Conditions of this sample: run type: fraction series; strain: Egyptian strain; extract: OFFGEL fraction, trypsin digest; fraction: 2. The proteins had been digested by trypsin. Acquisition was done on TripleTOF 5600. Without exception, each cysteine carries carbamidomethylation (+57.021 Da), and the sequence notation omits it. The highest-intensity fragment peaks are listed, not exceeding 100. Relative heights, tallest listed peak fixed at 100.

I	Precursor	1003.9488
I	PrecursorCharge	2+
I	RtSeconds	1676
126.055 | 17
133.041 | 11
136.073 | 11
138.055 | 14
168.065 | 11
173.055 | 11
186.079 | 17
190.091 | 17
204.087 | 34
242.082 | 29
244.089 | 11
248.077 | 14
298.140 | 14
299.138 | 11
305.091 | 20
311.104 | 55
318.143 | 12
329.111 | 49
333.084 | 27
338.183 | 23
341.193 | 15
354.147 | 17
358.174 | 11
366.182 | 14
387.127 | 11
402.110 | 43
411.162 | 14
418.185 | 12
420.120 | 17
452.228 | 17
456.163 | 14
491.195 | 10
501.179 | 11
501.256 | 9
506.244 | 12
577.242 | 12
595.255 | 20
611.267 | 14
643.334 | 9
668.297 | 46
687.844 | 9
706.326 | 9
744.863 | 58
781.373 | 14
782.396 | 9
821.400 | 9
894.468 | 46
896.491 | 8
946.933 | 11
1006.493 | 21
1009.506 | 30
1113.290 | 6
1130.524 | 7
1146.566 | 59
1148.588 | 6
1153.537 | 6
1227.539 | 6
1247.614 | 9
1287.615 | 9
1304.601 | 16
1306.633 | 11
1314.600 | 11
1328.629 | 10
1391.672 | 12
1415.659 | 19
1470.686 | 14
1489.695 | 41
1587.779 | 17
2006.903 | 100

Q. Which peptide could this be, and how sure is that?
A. N(deam)GCSVPSGTHDLLSENYR
How sure: 90%

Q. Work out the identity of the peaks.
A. 173.06 is b2, 305.09 is a3, 333.08 is b3, 338.18 is y2, 402.11 is b4-H2O, 411.16 is internal GTHD, 420.12 is b4, 452.23 is y3, 491.20 is b10-NH3++, 501.18 is b5-H2O, 668.30 is y5, 744.86 is y13++, 781.37 is y6, 894.47 is y7, 1009.51 is y8, 1146.57 is y9, 1247.61 is y10, 1287.62 is y11-NH3, 1304.60 is y11, 1391.67 is y12, 1470.69 is y13-H2O, 1587.78 is y14, 2006.90 is parent

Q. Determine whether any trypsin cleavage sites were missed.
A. Missed cleavages: none.

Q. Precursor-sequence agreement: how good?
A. Referenced to the computed m/z of 1003.9473, the error is +1.5 ppm.

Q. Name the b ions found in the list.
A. b2, b3 and b4.